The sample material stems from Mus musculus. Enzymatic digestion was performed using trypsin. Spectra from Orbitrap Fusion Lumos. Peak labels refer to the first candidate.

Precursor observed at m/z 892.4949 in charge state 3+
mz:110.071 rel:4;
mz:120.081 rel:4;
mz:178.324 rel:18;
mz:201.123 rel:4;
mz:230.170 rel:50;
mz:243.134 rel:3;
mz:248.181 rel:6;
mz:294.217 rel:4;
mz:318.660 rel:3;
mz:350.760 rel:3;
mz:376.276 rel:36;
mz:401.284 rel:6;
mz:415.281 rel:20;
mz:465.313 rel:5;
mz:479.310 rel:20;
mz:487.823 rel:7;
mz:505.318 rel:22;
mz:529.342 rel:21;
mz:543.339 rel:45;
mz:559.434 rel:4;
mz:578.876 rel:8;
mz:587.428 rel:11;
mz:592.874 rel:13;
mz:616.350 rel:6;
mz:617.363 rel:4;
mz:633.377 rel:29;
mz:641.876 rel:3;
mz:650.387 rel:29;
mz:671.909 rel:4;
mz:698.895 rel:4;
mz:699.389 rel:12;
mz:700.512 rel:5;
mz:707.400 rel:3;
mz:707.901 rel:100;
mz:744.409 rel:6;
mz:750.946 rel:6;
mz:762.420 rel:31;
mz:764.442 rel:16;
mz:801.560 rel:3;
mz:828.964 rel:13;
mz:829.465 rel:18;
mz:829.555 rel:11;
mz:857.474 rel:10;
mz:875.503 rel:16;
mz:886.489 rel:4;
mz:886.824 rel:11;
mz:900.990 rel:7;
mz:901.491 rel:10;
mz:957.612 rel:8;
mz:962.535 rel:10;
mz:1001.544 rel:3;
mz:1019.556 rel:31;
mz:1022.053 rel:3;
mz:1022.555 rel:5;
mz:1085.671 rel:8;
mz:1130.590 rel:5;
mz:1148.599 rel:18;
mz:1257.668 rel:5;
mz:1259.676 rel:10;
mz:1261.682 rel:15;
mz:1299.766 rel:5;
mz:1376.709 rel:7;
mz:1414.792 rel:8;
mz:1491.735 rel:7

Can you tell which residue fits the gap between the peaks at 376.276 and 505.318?
The residue matching the gap of 129.042 is glutamate (E), residue mass 129.043.

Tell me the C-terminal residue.
K (lysine).

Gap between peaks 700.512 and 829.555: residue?
The gap equals 129.043 and corresponds to glutamate (E), which has a residue mass of 129.043.

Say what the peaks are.
y_1+ +K(+229.16)	376.276
y_2+ +E	505.318
y_3+ +Q	633.377
y_4+ +E	762.420
y_5+ +L	875.503
y_6+ +S	962.535
y_7+ +G	1019.556
y_8+ +E	1148.599
y_9+ +L	1261.682
y_10+ +D	1376.709
y_11+ +D	1491.735
b_1+ +(+229.16)-K(+229.16)	587.428
b_1++	294.217
b_2+ +L	700.512
b_2++	350.760
b_3+ +E	829.555
b_3++	415.281
b_4+ +Q	957.612
b_4++	479.310
b_5+ +Q	1085.671
b_5++	543.339
b_6++ +V	592.874
b_7+ +D	1299.766
b_7++	650.387
b_8+ +D	1414.792
b_8++	707.901
b_9++ +L	764.442
b_10++ +E	828.964
b_11++ +G	857.474
b_12++ +S	900.990
b_14++ +LE	1022.053
y_3-NH3+	616.350
y_4-H2O+	744.409
y_7-H2O+	1001.544
y_8-H2O+	1130.590
b_7-NH3++	641.876
b_8-H2O++	698.895
b_8-NH3++	699.389
a_1+	559.434
a_3+	801.560
p-H2O+++	886.489
p-NH3+++	886.824
internal SL	201.123
internal LE	243.134
whole tag	230.170
b_10++ isotope	829.465
b_12++ isotope	901.491
b_14++ isotope	1022.555

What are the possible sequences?
1. (+229.16)-K(+229.16)LEQQVDDLEGSLEQEK(+229.16) (99%)

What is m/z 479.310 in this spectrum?
m/z 479.310: b_4++, the first 4 residues (KLEQ), charge 2+.

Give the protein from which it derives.
Myosin-2 (Myh2, G3UW82), residues 1033 to 1049; the same sequence is also encoded elsewhere (other genes: 5).

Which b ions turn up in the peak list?
b1, b2, b3, b4, b5, b6, b7, b8, b9, b10, b11, b12 and b14.